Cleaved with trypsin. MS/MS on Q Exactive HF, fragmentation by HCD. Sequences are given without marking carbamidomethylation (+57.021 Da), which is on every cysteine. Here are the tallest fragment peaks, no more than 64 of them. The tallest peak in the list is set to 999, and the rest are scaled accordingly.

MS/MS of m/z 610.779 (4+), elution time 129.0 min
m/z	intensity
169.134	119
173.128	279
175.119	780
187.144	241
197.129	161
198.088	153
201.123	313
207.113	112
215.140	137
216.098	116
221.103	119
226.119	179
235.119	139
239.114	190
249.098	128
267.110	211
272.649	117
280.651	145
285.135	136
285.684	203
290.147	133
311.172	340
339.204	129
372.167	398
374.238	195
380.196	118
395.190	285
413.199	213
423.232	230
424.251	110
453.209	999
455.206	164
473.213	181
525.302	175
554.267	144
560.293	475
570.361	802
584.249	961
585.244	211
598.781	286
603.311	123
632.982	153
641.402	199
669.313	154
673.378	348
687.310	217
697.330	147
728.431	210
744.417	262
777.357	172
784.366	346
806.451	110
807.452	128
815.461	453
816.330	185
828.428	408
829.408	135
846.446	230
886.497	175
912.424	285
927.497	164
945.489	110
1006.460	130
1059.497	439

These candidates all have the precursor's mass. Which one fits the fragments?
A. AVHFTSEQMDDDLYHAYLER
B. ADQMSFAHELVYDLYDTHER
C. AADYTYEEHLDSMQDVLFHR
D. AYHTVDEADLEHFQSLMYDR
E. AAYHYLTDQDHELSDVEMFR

Option D.

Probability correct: 0.99
Fragment ions: 175.119 (y1) | 207.113 (a2) | 290.147 (y2) | 372.167 (b3) | 380.196 (internal LEH) | 453.209 (y3) | 455.206 (b4-18) | 473.213 (b4) | 554.267 (b5-18) | 584.249 (y4) | 598.781 (y9^2) | 687.310 (b6) | 697.330 (y5) | 777.357 (y12^2) | 784.366 (y6) | 912.424 (y7) | 1059.497 (y8)